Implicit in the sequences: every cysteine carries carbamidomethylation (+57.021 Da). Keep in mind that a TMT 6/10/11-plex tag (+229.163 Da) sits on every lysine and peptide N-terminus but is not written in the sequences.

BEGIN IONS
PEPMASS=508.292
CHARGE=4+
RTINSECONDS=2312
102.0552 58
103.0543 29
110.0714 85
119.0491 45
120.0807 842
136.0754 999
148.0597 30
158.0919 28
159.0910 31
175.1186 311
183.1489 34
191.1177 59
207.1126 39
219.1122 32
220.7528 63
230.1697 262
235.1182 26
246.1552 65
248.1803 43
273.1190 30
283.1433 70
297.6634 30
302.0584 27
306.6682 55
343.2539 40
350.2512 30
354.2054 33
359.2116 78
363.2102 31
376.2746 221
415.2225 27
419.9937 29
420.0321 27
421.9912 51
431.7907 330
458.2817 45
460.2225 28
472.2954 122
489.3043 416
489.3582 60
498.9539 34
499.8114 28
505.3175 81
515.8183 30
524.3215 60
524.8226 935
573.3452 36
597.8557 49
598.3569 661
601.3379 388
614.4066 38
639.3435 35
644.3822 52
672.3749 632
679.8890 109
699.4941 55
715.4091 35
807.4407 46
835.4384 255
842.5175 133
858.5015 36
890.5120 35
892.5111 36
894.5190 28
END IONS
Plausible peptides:
* ELEAYFADKEK, probability 0.99
Calculated mass: 2029.1340 Da
Matched intensity: 77%
Backbone bonds with an ion: 10 of 10
Order not shown by the fragments: none
Peak identities:
y1 376.2746
y2 505.3175
y3²⁺ 431.7907
y4²⁺ 489.3043
y5²⁺ 524.8226
y6²⁺ 598.3569
y7²⁺ 679.8890
y8²⁺ 715.4091
b1 359.2116
b2 472.2954
b3 601.3379
b4 672.3749
b5 835.4384
y5-H2O²⁺ 515.8183
a3 573.3452
a4 644.3822
a5 807.4407
internal-FA-CO 191.1177
internal-FA 219.1122
immonium E 102.0552
immonium F 120.0807
immonium Y 136.0754
cleaved tag 230.1697

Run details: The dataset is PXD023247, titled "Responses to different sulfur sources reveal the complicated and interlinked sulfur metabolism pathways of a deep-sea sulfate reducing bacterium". Origin (species): Oceanidesulfovibrio marinus. Sample conditions: run type: fraction series; strain: CS1; material: cells. Cleavage enzyme: trypsin. How were the spectra acquired? On Q Exactive Plus, using HCD.